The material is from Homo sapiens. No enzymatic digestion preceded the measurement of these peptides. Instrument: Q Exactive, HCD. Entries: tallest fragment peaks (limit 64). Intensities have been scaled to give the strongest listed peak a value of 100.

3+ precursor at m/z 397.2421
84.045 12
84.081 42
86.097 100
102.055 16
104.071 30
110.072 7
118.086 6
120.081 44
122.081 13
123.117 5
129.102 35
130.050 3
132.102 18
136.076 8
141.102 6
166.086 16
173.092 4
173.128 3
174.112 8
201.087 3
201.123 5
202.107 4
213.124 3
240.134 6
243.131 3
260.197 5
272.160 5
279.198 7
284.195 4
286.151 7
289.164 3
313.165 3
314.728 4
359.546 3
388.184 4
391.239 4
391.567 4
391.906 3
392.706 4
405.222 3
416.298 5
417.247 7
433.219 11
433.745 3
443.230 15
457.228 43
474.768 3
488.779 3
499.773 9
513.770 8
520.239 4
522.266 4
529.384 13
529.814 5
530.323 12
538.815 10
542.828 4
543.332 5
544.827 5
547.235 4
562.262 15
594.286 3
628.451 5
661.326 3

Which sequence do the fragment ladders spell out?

From precursor m/z 397.2421 and charge 3+, the neutral mass comes to 1188.704 Da.

The y-ion series, read from the C-terminus, with a start of 19.018 (water plus a proton):
y1 132.102: +113.084 = L/I
y2 260.197: +128.095 = K
y3 416.298: +156.101 = R
y4 529.384: +113.086 = L/I
y5 628.451: +99.067 = V
Intact peptide (MH+) less the final y ion: 561.26 = a stretch that the mass alone does not identify

The b ladder begins at 1.007 (a proton) and is read from the N-terminus:
b2 286.151: +285.144 = perhaps E + R, or V + W (order unknown)
b3 433.219: +147.068 = F
b4 562.262: +129.043 = E
b5 661.326: +99.064 = V

These steps get as far as (285.144 Da)FEVLRKL, leaving the gaps open. Each L may be isoleucine.

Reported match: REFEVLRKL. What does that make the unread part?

285.144: RE, 285.144 by calculation
Whole peptide: calculated 1188.698 Da, measured 1188.704.

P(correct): 99%
Assigned peaks:
ion	m/z
imm. E-H2O	84.045
imm. K-NH3	84.081
imm. L/I	86.097
imm. E	102.055
imm. F	120.081
y1	132.102
y2	260.197
b2	286.151
y5²⁺	314.728
p-H2O³⁺	391.239
p-NH3³⁺	391.567
a3	405.222
y3	416.298
b3	433.219
y4	529.384
b8²⁺	529.814
b4	562.262
y5	628.451
b5	661.326